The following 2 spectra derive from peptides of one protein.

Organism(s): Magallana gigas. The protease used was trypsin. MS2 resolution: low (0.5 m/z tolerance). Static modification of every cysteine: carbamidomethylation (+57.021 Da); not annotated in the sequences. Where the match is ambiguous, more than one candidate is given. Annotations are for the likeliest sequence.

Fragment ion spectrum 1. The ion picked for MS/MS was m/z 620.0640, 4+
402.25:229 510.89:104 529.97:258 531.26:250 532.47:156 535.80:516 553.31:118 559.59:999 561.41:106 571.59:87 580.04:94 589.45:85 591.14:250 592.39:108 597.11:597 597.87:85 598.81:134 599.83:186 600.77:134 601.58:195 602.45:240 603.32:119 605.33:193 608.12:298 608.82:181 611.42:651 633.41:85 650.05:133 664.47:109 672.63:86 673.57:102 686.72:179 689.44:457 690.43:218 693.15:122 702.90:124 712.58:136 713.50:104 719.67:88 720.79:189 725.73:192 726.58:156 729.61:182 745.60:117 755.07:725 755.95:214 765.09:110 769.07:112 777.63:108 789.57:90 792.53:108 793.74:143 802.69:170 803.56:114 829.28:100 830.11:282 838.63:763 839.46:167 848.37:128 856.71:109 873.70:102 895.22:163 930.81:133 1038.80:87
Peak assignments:
- y3 +VQR, 402.25
- y4 +E, 531.26
- y6 +AS, 689.44
- b13 2+, 729.61
- b15 2+ +M(ox)A, 838.63
- b16 2+ +L, 895.22
- b17 2+ +A, 930.81
- b19 2+ +SE, 1038.80
- y6 13C, 690.43
ID: QTLPEADKEFNAIM(ox)ALASEVQR (prob. 0.99)

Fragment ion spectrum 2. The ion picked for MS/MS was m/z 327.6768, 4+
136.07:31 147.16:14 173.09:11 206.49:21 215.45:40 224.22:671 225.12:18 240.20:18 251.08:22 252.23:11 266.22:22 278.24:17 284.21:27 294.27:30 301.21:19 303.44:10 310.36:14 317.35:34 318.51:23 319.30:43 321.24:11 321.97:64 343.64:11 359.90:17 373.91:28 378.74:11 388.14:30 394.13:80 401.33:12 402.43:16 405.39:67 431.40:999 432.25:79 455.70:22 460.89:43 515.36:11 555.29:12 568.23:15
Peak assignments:
- y2 +HK, 284.21
- y3 2+ +Y, 224.22
- b2 +HR, 294.27
- b5 2+ +PEL, 317.35
- b6 2+ +I, 373.91
- b7 2+ +D, 431.40
- immonium Y, 136.07
ID: HRPELIDYHK (prob. 0.99)

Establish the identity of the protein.
Alpha-actinin, sarcomeric (CGI_10003110, K1RH58).

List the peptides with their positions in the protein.
HRPELIDYHK (175-184), QTLPEADKEFNAIMALASEVQR (545-566).

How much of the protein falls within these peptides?
The protein has 880 residues and they cover 32 of them (4%).